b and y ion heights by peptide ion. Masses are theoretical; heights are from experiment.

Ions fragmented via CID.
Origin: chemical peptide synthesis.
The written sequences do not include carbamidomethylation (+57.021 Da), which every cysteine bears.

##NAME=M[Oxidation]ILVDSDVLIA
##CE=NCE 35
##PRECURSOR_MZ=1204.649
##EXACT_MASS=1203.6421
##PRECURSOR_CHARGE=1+
Ion m/z	int	assignment
473.279	1	b(4)+
530.318	1	y(5)+
588.306	2	b(5)+
675.338	3	b(6)+
790.365	4	b(7)+
889.434	15	b(8)+
1002.518	51	b(9)+
1115.602	100	b(10)+

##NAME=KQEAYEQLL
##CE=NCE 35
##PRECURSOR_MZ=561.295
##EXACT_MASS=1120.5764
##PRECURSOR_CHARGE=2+
Ion m/z	int	assignment
245.186	14	y(2)+
257.161	2	b(2)+
373.245	7	y(3)+
375.177	2	b(6)++
386.203	5	b(3)+
439.206	18	b(7)++
457.241	13	b(4)+
495.748	100	b(8)++
502.287	16	y(4)+
620.304	37	b(5)+
665.350	9	y(5)+
736.388	4	y(6)+
749.346	19	b(6)+
865.430	3	y(7)+
877.405	53	b(7)+
990.489	32	b(8)+
993.489	1	y(8)+

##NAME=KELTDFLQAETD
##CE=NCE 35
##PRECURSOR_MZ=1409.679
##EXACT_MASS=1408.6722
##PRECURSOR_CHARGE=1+
Ion m/z	int	assignment
472.277	1	b(4)+
563.231	2	y(5)+
587.304	16	b(5)+
676.315	4	y(6)+
734.372	13	b(6)+
823.383	6	y(7)+
847.456	39	b(7)+
975.515	50	b(8)+
1039.458	2	y(9)+
1046.552	58	b(9)+
1152.542	3	y(10)+
1175.594	100	b(10)+
1276.642	70	b(11)+
1281.584	2	y(11)+

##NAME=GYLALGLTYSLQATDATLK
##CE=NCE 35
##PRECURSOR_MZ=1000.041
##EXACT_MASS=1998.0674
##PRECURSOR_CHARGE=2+
Ion m/z	int	assignment
334.176	3	b(3)+
361.245	10	y(3)+
405.213	6	b(4)+
432.282	7	y(4)+
480.772	3	y(9)++
518.297	10	b(5)+
547.309	24	y(5)+
575.319	19	b(6)+
605.819	6	y(11)++
648.356	31	y(6)+
656.343	2	y(12)++
688.403	41	b(7)+
712.885	2	y(13)++
719.393	45	y(7)+
741.396	4	y(14)++
789.451	38	b(8)+
797.938	5	y(15)++
833.457	19	y(16)++
847.452	70	y(8)+
889.999	2	y(17)++
952.514	35	b(9)+
960.536	63	y(9)+
1039.546	14	b(10)+
1047.568	87	y(10)+
1152.630	23	b(11)+
1210.631	100	y(11)+
1280.688	35	b(12)+
1311.679	91	y(12)+
1351.726	19	b(13)+
1424.763	22	y(13)+
1452.773	18	b(14)+
1481.785	38	y(14)+
1567.800	8	b(15)+
1594.869	8	y(15)+
1638.837	14	b(16)+
1665.906	3	y(16)+
1739.885	4	b(17)+
1852.969	4	b(18)+